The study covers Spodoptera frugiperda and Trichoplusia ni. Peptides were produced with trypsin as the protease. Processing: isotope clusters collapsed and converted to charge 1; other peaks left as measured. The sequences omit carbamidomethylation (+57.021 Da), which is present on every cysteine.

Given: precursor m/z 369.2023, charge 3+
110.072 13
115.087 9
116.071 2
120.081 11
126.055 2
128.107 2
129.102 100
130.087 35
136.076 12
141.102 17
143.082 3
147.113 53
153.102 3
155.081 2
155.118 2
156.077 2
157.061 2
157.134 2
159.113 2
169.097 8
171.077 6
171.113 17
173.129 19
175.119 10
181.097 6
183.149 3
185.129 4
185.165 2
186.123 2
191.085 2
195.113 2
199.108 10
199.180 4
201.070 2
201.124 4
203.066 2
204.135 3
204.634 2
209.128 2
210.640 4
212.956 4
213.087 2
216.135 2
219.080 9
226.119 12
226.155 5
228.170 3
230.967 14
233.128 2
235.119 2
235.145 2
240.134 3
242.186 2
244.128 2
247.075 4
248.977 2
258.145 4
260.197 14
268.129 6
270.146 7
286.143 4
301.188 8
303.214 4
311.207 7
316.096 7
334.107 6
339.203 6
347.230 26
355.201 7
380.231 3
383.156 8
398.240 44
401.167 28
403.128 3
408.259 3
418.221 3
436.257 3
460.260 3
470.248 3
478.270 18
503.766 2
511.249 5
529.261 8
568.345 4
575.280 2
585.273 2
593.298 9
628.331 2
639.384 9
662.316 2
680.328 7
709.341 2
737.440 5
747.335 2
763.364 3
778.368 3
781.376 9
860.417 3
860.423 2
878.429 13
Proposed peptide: VKPTSDMSIK
Conf.: almost certain, 99%
Molecular formula: C47H84N12O16S
Calculated mass: 1104.5849 Da
Share of listed intensity explained: 47%
Cleavages seen: 9 of 9
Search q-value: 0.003
Precursor neutral mass: 1104.585 Da
Cleavage: one end was not made by the enzyme
Order taken from the database: none
Identified fragments: y1-H2O = 129.102, y1-NH3 = 130.087, y1 = 147.113, b4-H2O^2+ = 204.634, b2 = 228.170, y2-H2O = 242.186, y2 = 260.197, PTS-H2O internal = 268.129, PTS internal = 286.143, SDM-H2O internal = 316.096, SDM internal = 334.107, y3 = 347.230, PTSD internal = 401.167, b4-H2O = 408.259, y4-H2O = 460.260, y4 = 478.270, y9^2+ = 503.766, y5-H2O = 575.280, y5 = 593.298, b6 = 628.331, y6-H2O = 662.316, y6 = 680.328, y7-H2O = 763.364, y7 = 781.376, y8-H2O = 860.417, y8 = 878.429